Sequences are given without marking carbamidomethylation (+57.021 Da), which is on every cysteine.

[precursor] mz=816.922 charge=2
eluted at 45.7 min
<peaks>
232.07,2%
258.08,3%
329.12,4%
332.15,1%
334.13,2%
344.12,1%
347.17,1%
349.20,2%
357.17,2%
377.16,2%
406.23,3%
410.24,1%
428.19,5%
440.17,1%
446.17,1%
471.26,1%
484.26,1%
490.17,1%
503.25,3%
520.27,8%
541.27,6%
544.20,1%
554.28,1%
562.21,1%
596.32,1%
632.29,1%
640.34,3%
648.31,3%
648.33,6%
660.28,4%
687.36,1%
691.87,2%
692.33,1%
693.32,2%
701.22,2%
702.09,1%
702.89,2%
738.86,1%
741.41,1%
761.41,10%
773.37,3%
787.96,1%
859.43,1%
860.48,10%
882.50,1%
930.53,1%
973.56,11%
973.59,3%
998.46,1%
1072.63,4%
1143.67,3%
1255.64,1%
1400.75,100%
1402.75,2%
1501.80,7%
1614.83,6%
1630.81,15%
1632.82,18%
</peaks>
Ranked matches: {"MTPCAVLVIQNGTTK": 0.99}
Modified residues: only the fixed ones | Cleavages seen: 10 of 14 | Precursor neutral mass: 1631.829 Da | Stretches of unproven order: P3-C4, G12-K15
Fragment ions: 406.23 y4, 428.19 internal PCAV, 503.25 y5-NH3, 520.27 y5, 632.29 a6, 648.33 y6, 660.28 b6, 691.87 y13-H2O 2+, 761.41 y7, 773.37 b7, 860.48 y8, 973.56 y9, 1072.63 y10, 1143.67 y11, 1400.75 y13, 1501.80 y14

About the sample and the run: The digesting enzyme was trypsin.